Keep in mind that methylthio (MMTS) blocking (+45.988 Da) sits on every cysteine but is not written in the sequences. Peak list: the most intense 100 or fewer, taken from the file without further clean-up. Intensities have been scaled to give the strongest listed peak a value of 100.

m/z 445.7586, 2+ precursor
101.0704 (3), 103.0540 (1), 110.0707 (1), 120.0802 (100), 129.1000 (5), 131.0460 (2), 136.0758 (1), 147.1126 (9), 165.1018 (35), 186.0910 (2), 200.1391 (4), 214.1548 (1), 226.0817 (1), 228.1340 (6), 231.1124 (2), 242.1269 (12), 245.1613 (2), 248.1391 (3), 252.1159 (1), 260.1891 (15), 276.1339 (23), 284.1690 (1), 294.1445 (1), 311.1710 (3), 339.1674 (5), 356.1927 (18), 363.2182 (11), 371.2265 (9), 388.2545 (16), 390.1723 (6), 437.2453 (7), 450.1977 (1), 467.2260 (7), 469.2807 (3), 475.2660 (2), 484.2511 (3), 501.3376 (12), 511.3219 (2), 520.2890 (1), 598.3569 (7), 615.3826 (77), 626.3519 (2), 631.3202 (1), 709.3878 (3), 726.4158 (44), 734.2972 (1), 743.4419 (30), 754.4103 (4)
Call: FQNIQLK
ID confidence: high
Other contenders: none found
Elemental formula: C41H67N11O11
Calculated mass: 889.5022 Da
Precursor mass error: +0.6 ppm
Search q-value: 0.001
Stretches of unproven order: none
Peak annotations:
147.1126,y1 +K
388.2545,y3 +QL
501.3376,y4 +I
615.3826,y5 +N
743.4419,y6 +Q
276.1339,b2 +FQ
390.1723,b3 +N
631.3202,b5 +IQ
371.2265,y3-17
598.3569,y5-17
726.4158,y6-17
248.1391,a2
437.2453,parent-17^2
200.1391,int. NI-28
228.1340,int. NI
356.1927,int. QNI
484.2511,int. QNIQ
101.0704,imm. Q
120.0802,imm. F

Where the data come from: Cleaved with trypsin. Acquisition was done on LTQ Orbitrap Elite.